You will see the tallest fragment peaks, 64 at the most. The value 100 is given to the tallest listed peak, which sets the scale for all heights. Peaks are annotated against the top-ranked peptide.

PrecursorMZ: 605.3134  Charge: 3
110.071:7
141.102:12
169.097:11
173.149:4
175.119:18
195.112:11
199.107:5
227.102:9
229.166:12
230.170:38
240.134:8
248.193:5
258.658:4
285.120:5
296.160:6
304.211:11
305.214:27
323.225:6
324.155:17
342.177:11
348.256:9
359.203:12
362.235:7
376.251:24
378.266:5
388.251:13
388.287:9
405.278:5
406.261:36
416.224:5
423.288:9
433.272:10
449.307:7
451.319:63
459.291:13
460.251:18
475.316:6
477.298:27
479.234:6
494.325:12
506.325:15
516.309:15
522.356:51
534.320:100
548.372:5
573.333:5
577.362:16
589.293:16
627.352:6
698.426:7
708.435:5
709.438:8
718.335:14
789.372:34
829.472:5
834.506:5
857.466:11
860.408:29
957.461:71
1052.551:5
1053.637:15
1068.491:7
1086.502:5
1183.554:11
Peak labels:
b2	534.320
y9	957.461
b1	406.261
y7	789.372
y8	860.408
tag ion	305.214
y4	460.251
y1	175.119
internal PPE	324.155
y5	589.293
b2-18	516.309
a2	506.325
y6	718.335
y3	359.203
internal PA-28	141.102
b5	857.466
internal PA	169.097
y3-17	342.177
y11	1183.554
internal PP	195.112
internal PE	227.102
internal PAA	240.134
y10-18	1068.491
y9(2+)	479.234
a1	378.266
y10	1086.502
internal TP	199.107
a5	829.472
Interpretation: (tmtpro)-TQPPEPAAEETPSR
P(correct): 99%
Other contenders: -
Modified residues: a TMTpro tag on the N-terminus
Molecular formula: C71[13C]7H125N19[15N]2O28
Precursor error: +0.3 ppm
Explained intensity: 55%
Bond coverage: 12 of 13
Protein match: Protein ELYS (Ahctf1, Q8CJF7)
Precursor neutral mass: 1812.918 Da
Residues the ladder does not order: P12-S13

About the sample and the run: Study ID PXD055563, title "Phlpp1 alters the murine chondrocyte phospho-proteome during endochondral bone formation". The origin of the sample is Mus musculus. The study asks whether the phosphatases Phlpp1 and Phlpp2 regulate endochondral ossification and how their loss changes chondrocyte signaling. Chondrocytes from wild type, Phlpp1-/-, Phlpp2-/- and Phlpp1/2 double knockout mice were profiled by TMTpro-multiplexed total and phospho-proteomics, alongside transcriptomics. Experimental condition: material: chondrocytes; extract: total protein (unenriched); fraction: 09. The sample was digested using trypsin. Instrument used: Orbitrap Fusion Lumos.